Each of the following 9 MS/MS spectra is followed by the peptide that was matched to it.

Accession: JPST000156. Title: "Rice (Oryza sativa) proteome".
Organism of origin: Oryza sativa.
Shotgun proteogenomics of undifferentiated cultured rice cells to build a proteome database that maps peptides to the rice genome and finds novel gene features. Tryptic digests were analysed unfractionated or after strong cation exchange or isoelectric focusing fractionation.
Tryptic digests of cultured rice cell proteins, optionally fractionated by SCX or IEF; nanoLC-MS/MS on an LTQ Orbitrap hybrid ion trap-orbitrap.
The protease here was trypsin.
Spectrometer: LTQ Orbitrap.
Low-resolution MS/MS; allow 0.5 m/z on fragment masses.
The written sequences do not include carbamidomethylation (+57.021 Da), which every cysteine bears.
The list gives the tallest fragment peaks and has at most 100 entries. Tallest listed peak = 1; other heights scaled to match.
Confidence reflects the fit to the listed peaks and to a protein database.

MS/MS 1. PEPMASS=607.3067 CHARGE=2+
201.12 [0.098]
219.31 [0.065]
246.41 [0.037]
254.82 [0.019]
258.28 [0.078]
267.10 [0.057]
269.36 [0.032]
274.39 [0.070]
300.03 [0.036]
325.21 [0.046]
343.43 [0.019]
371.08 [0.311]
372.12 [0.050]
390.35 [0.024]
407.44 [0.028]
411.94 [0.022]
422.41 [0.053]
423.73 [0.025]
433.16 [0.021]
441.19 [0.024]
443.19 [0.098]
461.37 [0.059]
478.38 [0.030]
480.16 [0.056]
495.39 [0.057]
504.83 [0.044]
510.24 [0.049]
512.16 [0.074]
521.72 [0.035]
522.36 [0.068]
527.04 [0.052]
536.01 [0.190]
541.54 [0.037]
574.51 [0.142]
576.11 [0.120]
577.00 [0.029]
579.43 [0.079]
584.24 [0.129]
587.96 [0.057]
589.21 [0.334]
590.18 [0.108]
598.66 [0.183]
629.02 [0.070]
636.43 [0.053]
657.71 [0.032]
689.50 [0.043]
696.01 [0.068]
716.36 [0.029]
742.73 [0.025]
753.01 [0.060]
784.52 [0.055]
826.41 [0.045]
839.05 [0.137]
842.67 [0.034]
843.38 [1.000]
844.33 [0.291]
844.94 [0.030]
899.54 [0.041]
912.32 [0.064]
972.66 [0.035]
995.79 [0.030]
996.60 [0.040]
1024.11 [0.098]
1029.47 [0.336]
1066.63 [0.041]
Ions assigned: y6 at 576.11, y9 at 843.38, y11 at 1029.47, b4 at 371.08, y2-17 at 201.12, y5-18 at 443.19, y6 isotope at 577.00, y9 isotope at 844.33
Proposed sequence: ALGEPAVDAGDAK
Estimated confidence: secure
Runners-up: none
PTMs: none | Formula: C51H84N14O20 | Bonds covered: 3 of 12 | Precursor neutral mass: 1212.599 Da

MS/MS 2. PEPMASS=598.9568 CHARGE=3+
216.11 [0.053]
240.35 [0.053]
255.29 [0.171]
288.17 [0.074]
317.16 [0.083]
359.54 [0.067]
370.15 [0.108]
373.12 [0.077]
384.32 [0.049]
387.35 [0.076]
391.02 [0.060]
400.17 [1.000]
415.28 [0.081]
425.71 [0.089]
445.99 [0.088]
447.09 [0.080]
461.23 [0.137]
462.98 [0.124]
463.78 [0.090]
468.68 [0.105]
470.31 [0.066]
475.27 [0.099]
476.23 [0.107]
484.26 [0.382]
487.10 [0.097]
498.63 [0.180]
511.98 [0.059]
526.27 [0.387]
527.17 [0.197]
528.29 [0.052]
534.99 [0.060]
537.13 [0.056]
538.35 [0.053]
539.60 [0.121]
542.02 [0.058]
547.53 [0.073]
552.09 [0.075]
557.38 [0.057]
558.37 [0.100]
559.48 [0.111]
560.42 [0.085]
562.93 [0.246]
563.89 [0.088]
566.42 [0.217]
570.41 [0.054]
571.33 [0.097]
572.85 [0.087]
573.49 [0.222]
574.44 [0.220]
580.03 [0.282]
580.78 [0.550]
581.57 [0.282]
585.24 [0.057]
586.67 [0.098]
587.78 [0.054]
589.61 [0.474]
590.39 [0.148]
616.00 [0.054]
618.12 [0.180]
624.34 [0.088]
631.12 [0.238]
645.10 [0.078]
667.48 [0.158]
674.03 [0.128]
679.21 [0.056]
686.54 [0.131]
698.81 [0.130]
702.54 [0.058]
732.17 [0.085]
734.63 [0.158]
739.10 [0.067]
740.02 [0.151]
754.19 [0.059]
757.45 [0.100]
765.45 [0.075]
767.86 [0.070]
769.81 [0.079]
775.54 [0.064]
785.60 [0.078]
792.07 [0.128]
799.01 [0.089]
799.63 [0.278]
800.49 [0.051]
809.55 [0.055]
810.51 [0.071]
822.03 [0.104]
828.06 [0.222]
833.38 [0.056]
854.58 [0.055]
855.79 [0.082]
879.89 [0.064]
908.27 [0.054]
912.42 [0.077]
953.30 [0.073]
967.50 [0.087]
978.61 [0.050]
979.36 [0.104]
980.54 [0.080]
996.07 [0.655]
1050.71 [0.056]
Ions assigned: y4 at 461.23, y6 at 631.12, y8^2 at 400.17, y10 at 967.50, y10^2 at 484.26, y15^2 at 698.81, y16^2 at 734.63, y17^2 at 769.81, b8 at 585.24, b11 at 828.06, b12^2 at 462.98, b13 at 996.07, b13^2 at 498.63, b16^2 at 618.12, b18^2 at 732.17, b19^2 at 767.86, b10-18^2 at 370.15
Proposed sequence: GGAAAAADGDAPAPAAVEANK
Estimated confidence: secure
Runners-up: none
PTMs: none | Formula: C74H119N23O29 | Bonds covered: 12 of 20 | Precursor neutral mass: 1793.849 Da

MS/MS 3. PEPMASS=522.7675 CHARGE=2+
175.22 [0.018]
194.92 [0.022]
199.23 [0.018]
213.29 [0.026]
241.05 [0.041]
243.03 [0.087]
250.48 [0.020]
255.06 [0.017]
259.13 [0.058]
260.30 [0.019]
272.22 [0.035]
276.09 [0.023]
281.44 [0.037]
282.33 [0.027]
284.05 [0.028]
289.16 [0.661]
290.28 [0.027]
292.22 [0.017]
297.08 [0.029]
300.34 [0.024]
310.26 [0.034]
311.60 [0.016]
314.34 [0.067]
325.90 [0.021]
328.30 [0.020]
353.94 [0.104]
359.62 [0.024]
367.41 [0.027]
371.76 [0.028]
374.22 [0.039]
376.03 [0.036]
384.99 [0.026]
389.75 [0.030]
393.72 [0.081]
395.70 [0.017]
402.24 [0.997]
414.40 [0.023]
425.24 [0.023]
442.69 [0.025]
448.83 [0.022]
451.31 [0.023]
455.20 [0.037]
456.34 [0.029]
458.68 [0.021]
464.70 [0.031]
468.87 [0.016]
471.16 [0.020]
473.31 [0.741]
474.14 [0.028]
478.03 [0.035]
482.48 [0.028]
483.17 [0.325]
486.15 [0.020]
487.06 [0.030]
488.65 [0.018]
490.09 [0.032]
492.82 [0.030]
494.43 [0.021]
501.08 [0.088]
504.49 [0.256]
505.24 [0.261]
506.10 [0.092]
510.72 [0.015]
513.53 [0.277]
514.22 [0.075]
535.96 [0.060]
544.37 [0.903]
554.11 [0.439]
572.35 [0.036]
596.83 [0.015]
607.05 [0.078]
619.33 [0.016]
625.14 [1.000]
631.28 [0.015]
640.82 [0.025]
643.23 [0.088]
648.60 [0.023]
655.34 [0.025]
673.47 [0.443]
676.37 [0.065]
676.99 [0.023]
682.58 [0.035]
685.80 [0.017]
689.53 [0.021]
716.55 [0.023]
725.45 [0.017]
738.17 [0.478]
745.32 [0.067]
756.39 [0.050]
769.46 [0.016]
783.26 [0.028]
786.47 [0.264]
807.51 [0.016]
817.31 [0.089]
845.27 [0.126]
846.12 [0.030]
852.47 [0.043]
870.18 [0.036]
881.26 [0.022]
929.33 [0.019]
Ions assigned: y2 at 289.16, y3 at 402.24, y4 at 473.31, y5 at 544.37, y6 at 673.47, y7 at 786.47, y7^2 at 393.72, b2 at 259.13, b4 at 501.08, b5 at 572.35, b6 at 643.23, b7 at 756.39, y6-18 at 655.34, b2-18 at 241.05, b4-18 at 483.17, b8-18 at 852.47, precursor-18^2 at 513.53, y4 isotope at 474.14
Proposed sequence: EELEAALNR
Estimated confidence: secure
Runners-up: none
PTMs: none | Formula: C43H73N13O17 | Bonds covered: 6 of 8 | Precursor neutral mass: 1043.520 Da

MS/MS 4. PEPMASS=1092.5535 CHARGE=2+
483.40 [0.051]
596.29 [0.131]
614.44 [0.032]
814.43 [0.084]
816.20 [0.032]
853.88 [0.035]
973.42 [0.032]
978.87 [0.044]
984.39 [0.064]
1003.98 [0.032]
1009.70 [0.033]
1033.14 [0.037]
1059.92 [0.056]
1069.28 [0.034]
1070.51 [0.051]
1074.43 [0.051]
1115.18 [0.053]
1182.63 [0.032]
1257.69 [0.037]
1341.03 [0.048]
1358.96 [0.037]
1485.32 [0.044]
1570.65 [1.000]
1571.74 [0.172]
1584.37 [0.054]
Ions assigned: y8 at 814.43, y10 at 984.39, y15 at 1570.65, b7 at 614.44, b11 at 1069.28, b13 at 1257.69, y21-18^2 at 1033.14, b7-18 at 596.29, b12-18 at 1182.63, y15 isotope at 1571.74
Proposed sequence: TVAASAIPDGWMGLDVGPDAIK
Estimated confidence: probable
Runners-up: none
PTMs: none | Formula: C97H154N24O31S | Bonds covered: 5 of 21 | Precursor neutral mass: 2183.092 Da

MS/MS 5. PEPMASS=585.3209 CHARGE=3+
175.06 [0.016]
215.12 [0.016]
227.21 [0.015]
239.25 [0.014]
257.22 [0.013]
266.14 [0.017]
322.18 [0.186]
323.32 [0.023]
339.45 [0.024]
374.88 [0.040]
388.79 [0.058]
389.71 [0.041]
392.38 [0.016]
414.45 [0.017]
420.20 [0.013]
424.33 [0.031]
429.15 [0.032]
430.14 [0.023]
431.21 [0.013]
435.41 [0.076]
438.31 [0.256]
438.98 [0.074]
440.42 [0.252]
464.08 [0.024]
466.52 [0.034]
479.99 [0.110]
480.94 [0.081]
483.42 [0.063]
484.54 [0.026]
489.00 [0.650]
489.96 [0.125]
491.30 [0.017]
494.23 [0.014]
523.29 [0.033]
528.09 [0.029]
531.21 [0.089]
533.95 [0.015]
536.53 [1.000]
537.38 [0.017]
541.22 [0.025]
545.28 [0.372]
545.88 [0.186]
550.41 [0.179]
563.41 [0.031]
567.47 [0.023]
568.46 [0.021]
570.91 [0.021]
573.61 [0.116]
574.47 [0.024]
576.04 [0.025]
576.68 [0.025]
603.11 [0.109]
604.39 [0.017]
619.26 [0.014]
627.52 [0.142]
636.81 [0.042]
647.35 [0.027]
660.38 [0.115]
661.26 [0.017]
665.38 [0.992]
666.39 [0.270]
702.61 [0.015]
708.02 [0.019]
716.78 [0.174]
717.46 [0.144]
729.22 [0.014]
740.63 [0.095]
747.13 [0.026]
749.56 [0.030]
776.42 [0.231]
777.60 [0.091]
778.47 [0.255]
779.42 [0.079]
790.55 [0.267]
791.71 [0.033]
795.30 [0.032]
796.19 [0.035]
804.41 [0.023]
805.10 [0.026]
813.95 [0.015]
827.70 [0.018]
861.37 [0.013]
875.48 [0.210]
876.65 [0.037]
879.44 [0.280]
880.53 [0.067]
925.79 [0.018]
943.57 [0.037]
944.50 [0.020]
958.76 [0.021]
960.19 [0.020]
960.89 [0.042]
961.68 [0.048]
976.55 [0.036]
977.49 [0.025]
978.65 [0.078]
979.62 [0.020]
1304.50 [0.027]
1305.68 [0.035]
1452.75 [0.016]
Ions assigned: y2 at 322.18, y4 at 550.41, y5 at 665.38, y6 at 778.47, y7 at 879.44, y7^2 at 440.42, y8 at 978.65, y13^2 at 749.56, b7 at 776.42, b7^2 at 388.79, b8 at 875.48, b8^2 at 438.31, b9 at 976.55, b9^2 at 489.00, b10^2 at 545.28, b11^2 at 603.11, b13^2 at 716.78, b14^2 at 790.55, y5-18 at 647.35, y11-18^2 at 627.52, y13-18^2 at 740.63, y14-18^2 at 804.41, b9-18^2 at 479.99, b10-18^2 at 536.53, b12^2 or b6-17 at 660.38, y5 isotope at 666.39, b7 isotope at 777.60, y6 isotope at 779.42, b8 isotope at 876.65, y7 isotope at 880.53, b9 isotope at 977.49, y8 isotope at 979.62
Proposed sequence: KQPEPPVVTLDDLFR
Estimated confidence: secure
Runners-up: none
PTMs: none | Formula: C80H128N20O24 | Bonds covered: 8 of 14 | Precursor neutral mass: 1752.941 Da

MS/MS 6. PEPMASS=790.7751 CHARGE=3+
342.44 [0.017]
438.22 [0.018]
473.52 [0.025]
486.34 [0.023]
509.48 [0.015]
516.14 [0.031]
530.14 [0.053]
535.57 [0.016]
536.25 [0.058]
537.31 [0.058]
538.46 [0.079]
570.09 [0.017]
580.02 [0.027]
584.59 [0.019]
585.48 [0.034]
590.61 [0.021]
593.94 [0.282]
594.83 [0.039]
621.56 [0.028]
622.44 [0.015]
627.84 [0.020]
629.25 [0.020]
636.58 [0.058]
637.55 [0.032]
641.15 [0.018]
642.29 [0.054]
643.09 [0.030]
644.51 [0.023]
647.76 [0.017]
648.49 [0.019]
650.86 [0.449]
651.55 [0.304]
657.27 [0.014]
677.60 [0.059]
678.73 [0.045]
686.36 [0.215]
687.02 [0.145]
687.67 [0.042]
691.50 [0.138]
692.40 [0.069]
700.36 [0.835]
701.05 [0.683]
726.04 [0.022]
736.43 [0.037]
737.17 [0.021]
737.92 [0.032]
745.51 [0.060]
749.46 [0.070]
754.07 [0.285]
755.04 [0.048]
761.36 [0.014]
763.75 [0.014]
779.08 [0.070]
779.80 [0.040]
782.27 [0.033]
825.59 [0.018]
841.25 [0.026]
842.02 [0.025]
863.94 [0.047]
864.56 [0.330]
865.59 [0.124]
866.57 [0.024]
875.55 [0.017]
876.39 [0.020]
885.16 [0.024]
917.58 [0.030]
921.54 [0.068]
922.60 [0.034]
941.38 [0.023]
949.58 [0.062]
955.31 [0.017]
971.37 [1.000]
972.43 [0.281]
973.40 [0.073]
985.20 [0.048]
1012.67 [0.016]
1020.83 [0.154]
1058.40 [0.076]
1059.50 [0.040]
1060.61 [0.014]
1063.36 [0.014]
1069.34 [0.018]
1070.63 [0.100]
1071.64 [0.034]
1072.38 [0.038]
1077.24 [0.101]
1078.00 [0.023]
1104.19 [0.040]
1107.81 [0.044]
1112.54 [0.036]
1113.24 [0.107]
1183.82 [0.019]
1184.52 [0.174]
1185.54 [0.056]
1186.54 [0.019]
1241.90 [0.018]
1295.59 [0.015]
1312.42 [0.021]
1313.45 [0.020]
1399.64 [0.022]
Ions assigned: y10 at 971.37, y11 at 1070.63, y12 at 1184.52, y15^2 at 754.07, y18^2 at 917.58, b7 at 749.46, b8 at 864.56, b9 at 921.54, b11^2 at 593.94, b12^2 at 650.86, b13 at 1399.64, b13^2 at 700.36, b17^2 at 885.16, b18^2 at 949.58, b19^2 at 985.20, b20^2 at 1020.83, b21^2 at 1077.24, b22^2 at 1112.54, b13-18^2 at 691.50, b8 isotope at 865.59, b9 isotope at 922.60, y10 isotope at 972.43, y11 isotope at 1071.64, y12 isotope at 1185.54
Proposed sequence: RAPLVVIDGHQNVPANSEAALAK
Estimated confidence: secure
Runners-up: none
PTMs: none | Formula: C103H172N32O32 | Bonds covered: 13 of 22 | Precursor neutral mass: 2369.303 Da

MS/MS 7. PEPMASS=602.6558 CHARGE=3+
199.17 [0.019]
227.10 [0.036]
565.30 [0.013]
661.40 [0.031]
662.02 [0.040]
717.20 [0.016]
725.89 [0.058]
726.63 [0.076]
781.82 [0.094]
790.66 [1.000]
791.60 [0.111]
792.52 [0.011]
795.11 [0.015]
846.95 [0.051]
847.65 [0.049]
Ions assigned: y12^2 at 661.40, y13^2 at 725.89, y14^2 at 790.66, y15^2 at 846.95, b2 at 227.10, y14-18^2 or y14-17^2 at 781.82
Proposed sequence: LLEEGTAVLYSEPEKK
Estimated confidence: probable
Runners-up: none
PTMs: none | Formula: C81H132N18O28 | Bonds covered: 4 of 15 | Precursor neutral mass: 1804.946 Da

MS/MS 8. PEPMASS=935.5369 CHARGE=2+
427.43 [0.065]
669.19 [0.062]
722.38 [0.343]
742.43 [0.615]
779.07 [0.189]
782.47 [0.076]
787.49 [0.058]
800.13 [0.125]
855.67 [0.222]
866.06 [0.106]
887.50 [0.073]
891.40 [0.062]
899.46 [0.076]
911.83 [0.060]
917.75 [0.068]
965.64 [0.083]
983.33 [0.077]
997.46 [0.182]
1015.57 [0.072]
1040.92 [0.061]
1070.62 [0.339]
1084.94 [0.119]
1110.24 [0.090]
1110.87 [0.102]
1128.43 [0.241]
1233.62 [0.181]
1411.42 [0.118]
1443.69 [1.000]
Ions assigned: y7 at 742.43, y8 at 855.67, y9 at 983.33, y10 at 1070.62, y11 at 1233.62, y13 at 1443.69, y13^2 at 722.38, y14^2 at 779.07, b4 at 427.43, b8 at 887.50, b9 at 1015.57, b10 at 1128.43, y9-18 at 965.64, b7-18 at 782.47, b9-18 at 997.46
Proposed sequence: LSILPIYSQLPADLQAK
Estimated confidence: secure
Runners-up: none
PTMs: none | Formula: C87H144N20O25 | Bonds covered: 7 of 16 | Precursor neutral mass: 1869.059 Da

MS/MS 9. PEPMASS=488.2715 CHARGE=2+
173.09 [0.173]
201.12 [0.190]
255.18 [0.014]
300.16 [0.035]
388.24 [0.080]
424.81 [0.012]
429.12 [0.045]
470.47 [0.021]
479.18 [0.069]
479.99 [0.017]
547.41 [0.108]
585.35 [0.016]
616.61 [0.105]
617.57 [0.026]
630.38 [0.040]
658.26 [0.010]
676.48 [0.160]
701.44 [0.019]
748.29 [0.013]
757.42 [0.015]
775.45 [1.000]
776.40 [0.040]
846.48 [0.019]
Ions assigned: y5 at 547.41, y6 at 676.48, y7 at 775.45, y7^2 at 388.24, b2 at 201.12, b3 at 300.16, b4 at 429.12, a2 at 173.09, precursor-18^2 at 479.18, y7 isotope at 776.40
Proposed sequence: TVVEGTIEK
Estimated confidence: probable
Runners-up: none
PTMs: none | Formula: C42H74N10O16 | Bonds covered: 3 of 8 | Precursor neutral mass: 974.528 Da